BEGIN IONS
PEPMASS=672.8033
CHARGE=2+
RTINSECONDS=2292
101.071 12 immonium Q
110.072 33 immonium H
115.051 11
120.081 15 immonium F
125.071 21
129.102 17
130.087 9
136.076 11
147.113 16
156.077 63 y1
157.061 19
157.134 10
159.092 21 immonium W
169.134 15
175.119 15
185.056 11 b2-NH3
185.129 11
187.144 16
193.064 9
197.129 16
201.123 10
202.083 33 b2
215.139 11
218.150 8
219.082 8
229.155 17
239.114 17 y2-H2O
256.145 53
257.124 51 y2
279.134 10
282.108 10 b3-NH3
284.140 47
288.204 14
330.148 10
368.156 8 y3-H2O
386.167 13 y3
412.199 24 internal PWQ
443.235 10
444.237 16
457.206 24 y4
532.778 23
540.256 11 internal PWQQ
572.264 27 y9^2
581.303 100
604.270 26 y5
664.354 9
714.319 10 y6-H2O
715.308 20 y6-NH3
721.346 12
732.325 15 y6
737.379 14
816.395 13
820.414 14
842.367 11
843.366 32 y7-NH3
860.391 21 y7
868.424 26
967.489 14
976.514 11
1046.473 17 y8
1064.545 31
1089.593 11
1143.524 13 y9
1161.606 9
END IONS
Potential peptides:
1. SNPWQQFAETH, probability 0.99
Mods: none
Chemical formula: C60H81N17O19
Calculated monoisotopic mass: 1343.5895 Da
Matched intensity: 43%
Backbone bonds with an ion: 9 of 10
Observed mass: 1343.592 Da

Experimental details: Proteins were proteolysed with trypsin. The measurements were made on Q Exactive.